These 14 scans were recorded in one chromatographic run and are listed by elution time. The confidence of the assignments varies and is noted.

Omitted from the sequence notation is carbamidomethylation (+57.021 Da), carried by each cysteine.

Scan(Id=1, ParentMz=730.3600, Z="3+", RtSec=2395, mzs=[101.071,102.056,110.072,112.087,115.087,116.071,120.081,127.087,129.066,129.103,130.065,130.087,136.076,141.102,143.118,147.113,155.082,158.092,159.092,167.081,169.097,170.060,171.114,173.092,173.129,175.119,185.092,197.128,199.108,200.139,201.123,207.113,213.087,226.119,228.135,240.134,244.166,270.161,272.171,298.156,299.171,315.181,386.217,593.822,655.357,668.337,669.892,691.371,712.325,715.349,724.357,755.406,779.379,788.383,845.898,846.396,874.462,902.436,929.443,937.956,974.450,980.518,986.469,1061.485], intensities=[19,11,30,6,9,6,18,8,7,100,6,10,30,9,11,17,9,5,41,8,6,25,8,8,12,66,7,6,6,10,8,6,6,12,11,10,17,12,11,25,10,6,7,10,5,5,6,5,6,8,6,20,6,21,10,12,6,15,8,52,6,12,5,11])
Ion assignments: 101.071 (imm(Q)), 102.056 (imm(E)), 112.087 (imm(R-NH3)), 158.092 (b2++), 159.092 (imm(W)), 175.119 (y1), 298.156 (b2-NH3), 315.181 (b2), 386.217 (b3), 593.822 (y9++), 668.337 (y16+++), 715.349 (y11-NH3++), 724.357 (precursor-H2O+++), 779.379 (y12-H2O++), 788.383 (y12++), 845.898 (y13++), 846.396 (y13++ 13C), 902.436 (y14++), 929.443 (y15-NH3++), 937.956 (y15++)
Top hit: WKALDEMEKQQREQVDR [90%]
Molecular formula: C92H149N29O31S
Neutral mass: 2188.058 Da

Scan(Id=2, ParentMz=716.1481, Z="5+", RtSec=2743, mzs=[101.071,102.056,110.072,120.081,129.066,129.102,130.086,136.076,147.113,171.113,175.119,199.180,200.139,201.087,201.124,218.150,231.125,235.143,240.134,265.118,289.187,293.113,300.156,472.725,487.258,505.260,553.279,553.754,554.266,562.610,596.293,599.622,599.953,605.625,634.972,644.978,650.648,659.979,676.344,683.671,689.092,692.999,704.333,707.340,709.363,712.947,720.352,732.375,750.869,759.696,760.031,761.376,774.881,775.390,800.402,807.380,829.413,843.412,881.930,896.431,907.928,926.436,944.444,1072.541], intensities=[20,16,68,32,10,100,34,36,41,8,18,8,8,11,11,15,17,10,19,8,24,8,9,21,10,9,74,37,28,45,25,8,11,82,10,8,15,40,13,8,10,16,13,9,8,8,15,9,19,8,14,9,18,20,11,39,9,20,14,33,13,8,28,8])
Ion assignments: 101.071 (imm(Q)), 102.056 (imm(E)), 110.072 (imm(H)), 120.081 (imm(F)), 129.102 (y1-H2O), 130.086 (y1-NH3), 136.076 (imm(Y)), 147.113 (y1), 171.113 (AV internal), 200.139 (y2-H2O), 201.087 (AE internal), 201.124 (y2-NH3), 218.150 (y2), 265.118 (EY-CO internal), 289.187 (y3), 293.113 (EY internal), 300.156 (VAE internal), 472.725 (y9++), 505.260 (y5), 553.754 (b9++), 562.610 (b15+++), 605.625 (b16+++), 659.979 (b17+++), 676.344 (a6), 692.999 (b18+++), 704.333 (b6), 720.352 (y7), 750.869 (y14++), 759.696 (b20+++), 760.031 (b20+++ 13C), 774.881 (b14++), 800.402 (y15++), 807.380 (y8), 843.412 (b15++), 881.930 (y16++), 907.928 (b16++), 926.436 (y9-H2O), 944.444 (y9), 1072.541 (y10)
Top hit: FGVERDRMDKSAVGHEYVAEVEKHSSQTDAAK [99%]
Molecular formula: C151H238N46O53S
Neutral mass: 3575.704 Da

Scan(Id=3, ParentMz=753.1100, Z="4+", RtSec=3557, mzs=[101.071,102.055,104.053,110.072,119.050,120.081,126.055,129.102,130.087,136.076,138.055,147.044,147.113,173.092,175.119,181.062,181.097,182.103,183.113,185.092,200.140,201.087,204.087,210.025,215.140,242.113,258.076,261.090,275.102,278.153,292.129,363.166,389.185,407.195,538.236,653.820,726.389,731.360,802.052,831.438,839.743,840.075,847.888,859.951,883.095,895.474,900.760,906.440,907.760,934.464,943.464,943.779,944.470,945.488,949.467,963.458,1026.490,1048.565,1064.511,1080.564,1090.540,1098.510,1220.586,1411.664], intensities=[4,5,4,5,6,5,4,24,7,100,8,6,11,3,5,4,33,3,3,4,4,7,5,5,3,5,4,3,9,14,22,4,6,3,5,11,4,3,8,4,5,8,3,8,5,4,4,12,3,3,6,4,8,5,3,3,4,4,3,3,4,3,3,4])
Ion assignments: 101.071 (imm(Q)), 102.055 (imm(E)), 104.053 (imm(M)), 129.102 (y1-H2O), 130.087 (y1-NH3), 136.076 (imm(Y)), 147.113 (y1), 173.092 (AE-CO internal), 201.087 (AE internal), 261.090 (ME internal), 275.102 (b2-NH3), 278.153 (y2), 292.129 (b2), 363.166 (b3), 389.185 (y3-H2O), 407.195 (y3), 538.236 (y4), 653.820 (y10++), 731.360 (y18+++), 802.052 (y20+++), 839.743 (y21+++), 840.075 (y21+++ 13C), 847.888 (y14++), 906.440 (y23+++)
Top hit: YQAEIPDRLVEGESDNRNQQKMEMK at M+1 [90%]
Molecular formula: C124H202N38O45S2
Neutral mass: 3008.411 Da (M+1 peak)

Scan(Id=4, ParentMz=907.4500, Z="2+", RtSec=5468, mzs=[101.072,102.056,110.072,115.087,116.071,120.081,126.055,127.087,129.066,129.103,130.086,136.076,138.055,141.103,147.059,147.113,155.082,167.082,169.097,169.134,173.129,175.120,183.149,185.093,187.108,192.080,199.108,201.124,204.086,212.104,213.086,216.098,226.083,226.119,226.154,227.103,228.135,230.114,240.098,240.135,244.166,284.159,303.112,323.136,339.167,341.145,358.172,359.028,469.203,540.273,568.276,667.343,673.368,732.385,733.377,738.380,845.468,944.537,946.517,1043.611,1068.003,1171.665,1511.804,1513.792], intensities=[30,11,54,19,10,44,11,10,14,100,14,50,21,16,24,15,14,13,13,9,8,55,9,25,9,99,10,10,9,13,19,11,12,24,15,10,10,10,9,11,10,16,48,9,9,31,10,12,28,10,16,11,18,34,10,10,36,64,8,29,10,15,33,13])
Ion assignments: 101.072 (imm(Q)), 147.059 (a1), 175.120 (y1), 303.112 (b2), 341.145 (QPD internal), 469.203 (QPDQ internal), 568.276 (PDQQV internal), 667.343 (PDQQVV internal), 732.385 (y6), 845.468 (y7), 944.537 (y8), 1043.611 (y9), 1171.665 (y10), 1511.804 (y13)
Top hit: [Carbamyl]-MQPDQQVVINCAIVR [90%]
Molecular formula: C75H128N24O24S2
Neutral mass: 1812.885 Da

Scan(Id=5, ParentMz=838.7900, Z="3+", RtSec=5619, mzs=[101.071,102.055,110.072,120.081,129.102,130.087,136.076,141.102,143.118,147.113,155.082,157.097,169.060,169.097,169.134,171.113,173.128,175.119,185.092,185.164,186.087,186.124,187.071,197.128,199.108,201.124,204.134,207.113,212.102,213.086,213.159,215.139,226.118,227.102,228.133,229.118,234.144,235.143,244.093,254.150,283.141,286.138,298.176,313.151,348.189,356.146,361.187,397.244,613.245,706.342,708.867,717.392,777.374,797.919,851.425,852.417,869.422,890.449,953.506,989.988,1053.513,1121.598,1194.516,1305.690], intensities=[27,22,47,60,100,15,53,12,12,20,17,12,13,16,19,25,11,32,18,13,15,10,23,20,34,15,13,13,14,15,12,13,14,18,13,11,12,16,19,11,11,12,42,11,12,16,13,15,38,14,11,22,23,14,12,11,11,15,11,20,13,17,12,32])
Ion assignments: 101.071 (imm(Q)), 110.072 (imm(H)), 129.102 (y1-H2O), 130.087 (y1-NH3), 147.113 (y1), 171.113 (a2), 199.108 (b2), 234.144 (y2), 298.176 (b3), 313.151 (QPS internal), 397.244 (b4), 708.867 (y14-NH3++), 717.392 (y7), 851.425 (b9-NH3), 953.506 (y9), 1121.598 (y11)
Top hit: TPVVQNAASIVQPSPAHVGQQGLSK at M+1 [85%]
Molecular formula: C109H181N33O35
Neutral mass: 2513.348 Da (M+1 peak)

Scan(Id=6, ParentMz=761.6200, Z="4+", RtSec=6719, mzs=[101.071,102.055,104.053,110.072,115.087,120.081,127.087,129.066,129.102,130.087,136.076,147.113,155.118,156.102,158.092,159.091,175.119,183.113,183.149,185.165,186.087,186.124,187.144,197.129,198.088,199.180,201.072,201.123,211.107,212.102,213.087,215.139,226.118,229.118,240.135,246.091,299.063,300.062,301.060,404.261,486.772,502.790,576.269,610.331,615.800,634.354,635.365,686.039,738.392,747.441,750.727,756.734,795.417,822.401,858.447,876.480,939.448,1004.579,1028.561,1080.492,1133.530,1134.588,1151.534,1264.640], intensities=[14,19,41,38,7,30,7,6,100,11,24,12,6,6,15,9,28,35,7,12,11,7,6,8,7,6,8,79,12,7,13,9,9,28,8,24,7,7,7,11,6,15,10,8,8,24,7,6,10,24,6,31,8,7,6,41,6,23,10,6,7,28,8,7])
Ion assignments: 101.071 (imm(Q)), 102.055 (a1), 104.053 (imm(M)), 158.092 (y1-NH3), 175.119 (y1), 187.144 (IT-CO internal), 197.129 (IT-H2O internal), 201.123 (a2), 211.107 (b2-H2O), 213.087 (DP internal), 215.139 (IT internal), 229.118 (b2), 404.261 (y3), 502.790 (y8++), 610.331 (PDLQR internal), 634.354 (y5), 686.039 (y17+++), 747.441 (y6), 756.734 (y19+++), 876.480 (y7), 1004.579 (y8), 1028.561 (y17++), 1134.588 (y19++)
Top hit: EVMN[Deamidated]ADDPDLQRPDEEAIKEITEKTR [80%] or EVMNADDPDLQRPDEEAIKEITEKTR at M+1 [10%]
A deamidated peptide is hard to tell from a heavier isotope of the unmodified one.
Neutral mass: 3042.451 Da

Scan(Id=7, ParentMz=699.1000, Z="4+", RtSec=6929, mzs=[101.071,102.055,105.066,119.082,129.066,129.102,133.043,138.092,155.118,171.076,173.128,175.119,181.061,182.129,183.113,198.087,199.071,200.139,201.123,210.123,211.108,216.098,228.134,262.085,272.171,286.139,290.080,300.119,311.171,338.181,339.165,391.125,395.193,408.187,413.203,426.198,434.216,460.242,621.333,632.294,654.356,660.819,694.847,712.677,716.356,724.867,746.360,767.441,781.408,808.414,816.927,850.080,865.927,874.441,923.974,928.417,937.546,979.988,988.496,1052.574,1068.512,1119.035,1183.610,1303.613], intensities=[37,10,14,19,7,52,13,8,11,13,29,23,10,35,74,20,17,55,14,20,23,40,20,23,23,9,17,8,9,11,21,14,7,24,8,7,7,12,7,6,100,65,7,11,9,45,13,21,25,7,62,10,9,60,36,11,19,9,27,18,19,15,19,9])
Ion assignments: 101.071 (a1), 102.055 (imm(E)), 133.043 (imm(C(cam))), 173.128 (SL-CO internal), 175.119 (y1), 183.113 (SL-H2O internal), 198.087 (QS-H2O internal), 200.139 (a2), 201.123 (SL internal), 210.123 (b2-H2O), 211.108 (b2-NH3), 216.098 (QS internal), 228.134 (b2), 262.085 (TC internal), 286.139 (VDA internal), 290.080 (CE internal), 338.181 (b3-H2O), 339.165 (b3-NH3), 391.125 (TCE internal), 426.198 (b4-NH3), 434.216 (y3), 460.242 (y7++), 660.819 (y11++), 712.677 (y18+++), 716.356 (y12-NH3++), 724.867 (y12++), 746.360 (y19+++), 781.408 (y13++), 808.414 (y14-NH3++), 816.927 (y14++), 865.927 (y15-NH3++), 874.441 (y15++), 923.974 (y16++), 928.417 (b8-H2O), 979.988 (y17-NH3++), 988.496 (y17++), 1068.512 (y18++), 1119.035 (y19++), 1303.613 (y11-NH3)
Top hit: QVQSLTCEVDALKGTNESLERQMR at M+1 [90%]
Molecular formula: C113H194N36O42S2
Neutral mass: 2792.371 Da (M+1 peak)

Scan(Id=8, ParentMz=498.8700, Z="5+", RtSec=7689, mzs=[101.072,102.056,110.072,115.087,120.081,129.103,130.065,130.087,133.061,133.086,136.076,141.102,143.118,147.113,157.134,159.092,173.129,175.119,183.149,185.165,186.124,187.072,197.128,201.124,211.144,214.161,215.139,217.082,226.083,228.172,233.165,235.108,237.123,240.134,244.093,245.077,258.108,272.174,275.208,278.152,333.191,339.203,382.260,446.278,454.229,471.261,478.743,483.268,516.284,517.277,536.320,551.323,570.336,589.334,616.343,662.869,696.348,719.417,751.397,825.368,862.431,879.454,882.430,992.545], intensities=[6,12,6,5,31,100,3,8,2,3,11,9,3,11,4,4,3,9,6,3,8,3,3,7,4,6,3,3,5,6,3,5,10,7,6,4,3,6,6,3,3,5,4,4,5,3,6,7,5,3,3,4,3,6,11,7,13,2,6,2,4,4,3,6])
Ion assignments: 101.072 (imm(Q)), 102.056 (imm(E)), 120.081 (imm(F)), 129.103 (y1-H2O), 130.087 (y1-NH3), 147.113 (y1), 211.144 (b2-NH3), 228.172 (b2), 275.208 (y2), 333.191 (FGK internal), 339.203 (PLQ internal), 446.278 (LFGK internal), 454.229 (b8-NH3++), 551.323 (y4), 589.334 (y10++), 662.869 (y11++), 719.417 (y12++), 751.397 (y6), 862.431 (y7-NH3), 879.454 (y7), 992.545 (y8)
Top hit: VKPLQDQN[Deamidated]ELFGKIQAEFEKK [45%] or VKPLQ[Deamidated]DQNELFGKIQAEFEKK [25%] or VKPLQDQ[Deamidated]NELFGKIQAEFEKK [25%]
These differ only in where the modification sits.
Neutral mass: 2489.314 Da

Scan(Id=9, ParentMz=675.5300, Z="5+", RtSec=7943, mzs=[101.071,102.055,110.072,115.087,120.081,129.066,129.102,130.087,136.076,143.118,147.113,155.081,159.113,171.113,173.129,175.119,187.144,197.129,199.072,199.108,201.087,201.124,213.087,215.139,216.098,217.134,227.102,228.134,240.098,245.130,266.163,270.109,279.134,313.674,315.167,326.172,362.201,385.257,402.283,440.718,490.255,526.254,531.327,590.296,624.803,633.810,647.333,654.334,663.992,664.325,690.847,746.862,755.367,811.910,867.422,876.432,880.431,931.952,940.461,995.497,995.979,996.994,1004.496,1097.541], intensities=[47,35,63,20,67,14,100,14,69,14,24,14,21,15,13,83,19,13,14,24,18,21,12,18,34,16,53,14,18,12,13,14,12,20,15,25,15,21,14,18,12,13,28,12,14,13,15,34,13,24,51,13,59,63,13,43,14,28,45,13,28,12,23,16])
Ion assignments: 101.071 (imm(Q)), 102.055 (imm(E)), 110.072 (imm(H)), 120.081 (imm(F)), 136.076 (imm(Y)), 143.118 (VA-CO internal), 171.113 (VA internal), 175.119 (y1), 199.108 (PE-CO internal), 201.087 (AE internal), 227.102 (PE internal), 228.134 (VQ internal), 245.130 (b5-H2O++), 266.163 (b2), 315.167 (y5-NH3++), 326.172 (PEV internal), 385.257 (y3-NH3), 402.283 (y3), 440.718 (b8++), 490.255 (b9++), 526.254 (PEVAE internal), 531.327 (y4), 590.296 (b11++), 624.803 (b12-H2O++), 633.810 (b12++), 647.333 (y10++), 654.334 (b6), 690.847 (y11++), 746.862 (y12-NH3++), 755.367 (y12++), 811.910 (y13++), 876.432 (y14++), 880.431 (b8), 931.952 (y15-NH3++), 940.461 (y15++), 995.979 (y16-NH3++), 996.994 (b18++), 1004.496 (y16++), 1097.541 (y18++)
Top hit: HKGSPFPEVAESVQQELESYRAQEDEVKR at M+1 [85%]
Molecular formula: C145H226N42O51
Neutral mass: 3372.614 Da (M+1 peak)

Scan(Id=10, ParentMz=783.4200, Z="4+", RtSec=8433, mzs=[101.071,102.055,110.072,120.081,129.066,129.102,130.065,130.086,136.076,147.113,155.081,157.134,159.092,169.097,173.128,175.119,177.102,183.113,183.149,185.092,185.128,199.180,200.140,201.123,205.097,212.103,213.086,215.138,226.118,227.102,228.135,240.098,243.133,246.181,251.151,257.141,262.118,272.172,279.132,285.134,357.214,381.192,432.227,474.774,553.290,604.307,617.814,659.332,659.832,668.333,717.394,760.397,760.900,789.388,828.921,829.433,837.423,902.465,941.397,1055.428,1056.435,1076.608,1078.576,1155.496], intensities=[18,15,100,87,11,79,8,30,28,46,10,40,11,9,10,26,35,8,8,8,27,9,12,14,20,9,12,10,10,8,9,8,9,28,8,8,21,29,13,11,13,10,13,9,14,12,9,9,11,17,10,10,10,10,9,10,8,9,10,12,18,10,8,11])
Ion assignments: 101.071 (imm(Q)), 102.055 (imm(E)), 110.072 (imm(H)), 120.081 (imm(F)), 129.102 (y1-H2O), 130.086 (y1-NH3), 147.113 (y1), 157.134 (a2), 185.128 (b2), 215.138 (TL internal), 243.133 (IE internal), 246.181 (y2), 251.151 (HL internal), 257.141 (HF-CO internal), 285.134 (HF internal), 357.214 (y3-H2O), 432.227 (b7++), 553.290 (b9++), 617.814 (b10++), 659.332 (b11-H2O++), 659.832 (b11-H2O++ 13C), 668.333 (b11++), 760.397 (b13++), 760.900 (b13++ 13C), 828.921 (b14++), 902.465 (b15++), 1076.608 (y9)
Top hit: LAEQHRQIEETLAHFHLTKDMLLEVK at M+1 [90%]
Molecular formula: C139H225N39O41S
Neutral mass: 3129.651 Da (M+1 peak)

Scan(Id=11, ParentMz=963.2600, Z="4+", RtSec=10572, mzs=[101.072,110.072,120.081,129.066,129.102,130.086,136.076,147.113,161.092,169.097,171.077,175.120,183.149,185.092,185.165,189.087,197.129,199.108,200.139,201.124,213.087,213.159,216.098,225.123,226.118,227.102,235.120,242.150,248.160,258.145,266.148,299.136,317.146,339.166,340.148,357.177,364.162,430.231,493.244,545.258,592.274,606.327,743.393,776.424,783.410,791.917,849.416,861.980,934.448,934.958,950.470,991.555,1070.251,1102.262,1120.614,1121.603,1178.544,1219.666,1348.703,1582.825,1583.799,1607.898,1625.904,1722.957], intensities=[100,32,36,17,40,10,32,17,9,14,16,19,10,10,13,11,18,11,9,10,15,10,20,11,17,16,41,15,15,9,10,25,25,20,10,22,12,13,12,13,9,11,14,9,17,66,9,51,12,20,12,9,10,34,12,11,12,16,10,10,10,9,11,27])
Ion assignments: 101.072 (imm(Q)), 110.072 (imm(H)), 129.102 (y1-H2O), 130.086 (y1-NH3), 147.113 (y1), 161.092 (a2), 171.077 (b2-H2O), 189.087 (b2), 248.160 (y2), 258.145 (SGL internal), 266.148 (PPA internal), 299.136 (b3-H2O), 317.146 (b3), 357.177 (QLD internal), 364.162 (PHE internal), 430.231 (b4), 493.244 (y4), 545.258 (b5), 592.274 (PHEVE internal), 606.327 (y5), 743.393 (y13++), 776.424 (y7), 783.410 (y14-NH3++), 791.917 (y14++), 991.555 (y9), 1102.262 (y30+++), 1120.614 (y10), 1219.666 (y11), 1348.703 (y12), 1582.825 (y14)
Top hit: TSQLDPPALQAPRPLPQLLDDPHEVEKSGLLNMTK at M+1 [75%] or TSQLDPPALQ[Deamidated]APRPLPQLLDDPHEVEKSGLLNMTK [5%] or TSQLDPPALQAPRPLPQ[Deamidated]LLDDPHEVEKSGLLNMTK [5%]
Neutral mass: 3849.011 Da (M+1 peak)

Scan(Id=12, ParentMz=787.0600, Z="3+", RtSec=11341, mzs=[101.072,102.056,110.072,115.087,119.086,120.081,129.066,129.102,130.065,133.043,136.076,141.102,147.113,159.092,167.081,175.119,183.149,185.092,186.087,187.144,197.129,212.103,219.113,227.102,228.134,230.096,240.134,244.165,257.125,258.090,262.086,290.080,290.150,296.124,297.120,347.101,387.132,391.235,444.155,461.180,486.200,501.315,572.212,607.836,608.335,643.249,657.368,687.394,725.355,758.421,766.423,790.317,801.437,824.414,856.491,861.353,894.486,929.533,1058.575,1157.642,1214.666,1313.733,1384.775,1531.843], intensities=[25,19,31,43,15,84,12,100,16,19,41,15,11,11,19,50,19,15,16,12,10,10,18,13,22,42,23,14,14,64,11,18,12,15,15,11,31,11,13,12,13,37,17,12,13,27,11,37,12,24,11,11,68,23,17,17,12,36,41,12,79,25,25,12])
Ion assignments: 101.072 (imm(Q)), 102.056 (imm(E)), 120.081 (imm(F)), 133.043 (imm(C(cam))), 159.092 (imm(W)), 175.119 (y1), 186.087 (b2), 228.134 (AVG internal), 257.125 (GQA internal), 290.150 (AFA internal), 347.101 (CEG internal), 387.132 (PCE internal), 444.155 (PCEG internal), 501.315 (y5), 572.212 (b5), 607.836 (y11++), 608.335 (y11++ 13C), 643.249 (PCEGQA internal), 657.368 (y12++), 687.394 (y6), 766.423 (y14++), 801.437 (y7), 894.486 (y17++), 929.533 (y8), 1058.575 (y9), 1157.642 (y10), 1214.666 (y11), 1313.733 (y12), 1384.775 (y13), 1531.843 (y14)
Top hit: [Carbamyl]-AAPCEGQAFAVGVEKNWGAVVR [99%]
Molecular formula: C103H159N31O31S
Neutral mass: 2358.158 Da

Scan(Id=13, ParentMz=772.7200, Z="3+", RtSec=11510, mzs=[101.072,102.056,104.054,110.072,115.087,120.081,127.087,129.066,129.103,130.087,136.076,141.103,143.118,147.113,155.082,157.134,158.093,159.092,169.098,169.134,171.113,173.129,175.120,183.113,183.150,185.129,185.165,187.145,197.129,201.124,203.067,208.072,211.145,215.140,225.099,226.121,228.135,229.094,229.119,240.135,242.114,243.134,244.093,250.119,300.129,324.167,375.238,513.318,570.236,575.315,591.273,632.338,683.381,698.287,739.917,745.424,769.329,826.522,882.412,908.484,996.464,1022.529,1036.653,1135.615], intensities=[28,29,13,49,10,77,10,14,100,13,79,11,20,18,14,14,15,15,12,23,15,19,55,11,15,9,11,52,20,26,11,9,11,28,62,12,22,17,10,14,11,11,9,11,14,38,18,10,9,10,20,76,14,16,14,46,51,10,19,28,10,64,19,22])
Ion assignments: 101.072 (imm(Q)), 102.056 (imm(E)), 104.054 (imm(M)), 110.072 (imm(H)), 129.066 (GA internal), 136.076 (imm(Y)), 143.118 (LG-CO internal), 157.134 (AI-CO internal), 158.093 (y1-NH3), 171.113 (LG internal), 173.129 (SL-CO internal), 175.120 (y1), 183.113 (SL-H2O internal), 185.129 (AI internal), 201.124 (SL internal), 225.099 (b2), 228.135 (IN internal), 229.094 (NN internal), 244.093 (DQ internal), 300.129 (NNA internal), 324.167 (b3), 375.238 (y3), 570.236 (b5), 575.315 (y5), 591.273 (b11++), 632.338 (y6), 698.287 (b6), 745.424 (y7), 769.329 (b7), 882.412 (b8), 908.484 (y8), 996.464 (b9), 1022.529 (y9), 1135.615 (y10)
Top hit: SHVMDQAINNAINYLGAESLR [99%]
Molecular formula: C98H158N30O33S
Neutral mass: 2315.138 Da

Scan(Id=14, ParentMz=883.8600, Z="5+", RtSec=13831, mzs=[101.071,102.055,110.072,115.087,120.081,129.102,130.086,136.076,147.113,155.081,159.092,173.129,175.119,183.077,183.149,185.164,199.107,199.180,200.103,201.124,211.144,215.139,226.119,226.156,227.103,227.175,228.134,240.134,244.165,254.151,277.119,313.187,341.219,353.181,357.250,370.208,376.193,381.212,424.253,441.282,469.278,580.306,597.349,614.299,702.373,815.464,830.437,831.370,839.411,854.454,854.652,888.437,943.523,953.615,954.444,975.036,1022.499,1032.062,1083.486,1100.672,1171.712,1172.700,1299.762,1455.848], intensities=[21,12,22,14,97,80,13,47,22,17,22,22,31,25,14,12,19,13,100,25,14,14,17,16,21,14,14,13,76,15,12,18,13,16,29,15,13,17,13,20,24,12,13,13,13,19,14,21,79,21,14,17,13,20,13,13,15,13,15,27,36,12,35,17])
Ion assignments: 101.071 (a1), 102.055 (imm(E)), 110.072 (imm(H)), 120.081 (b2-H2O++), 175.119 (y1), 240.134 (b2-NH3), 376.193 (y3), 614.299 (y5), 831.370 (y15++), 839.411 (y7), 954.444 (y8), 975.036 (b18-H2O++), 1032.062 (b19-NH3++), 1083.486 (y9)
Top hit: QKAEADKN[Deamidated]DKAVKDLVVLLFETALLSSGFSLEDPQTHSNR [45%] or Q[Deamidated]KAEADKNDKAVKDLVVLLFETALLSSGFSLEDPQTHSNR [10%]
These differ only in where the modification sits.
Neutral mass: 4414.264 Da

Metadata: Source organism: Homo sapiens. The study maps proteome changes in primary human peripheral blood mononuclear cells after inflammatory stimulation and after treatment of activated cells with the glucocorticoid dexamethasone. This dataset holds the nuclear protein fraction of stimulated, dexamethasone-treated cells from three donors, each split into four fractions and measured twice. Conditions of this sample: material: peripheral blood mononuclear cells; treatment: inflammatory stimulation plus dexamethasone; extract: nuclear proteins; method: Q Exactive LC-MS/MS. Proteins were subjected to digestion with trypsin. Method used for fragmentation: HCD.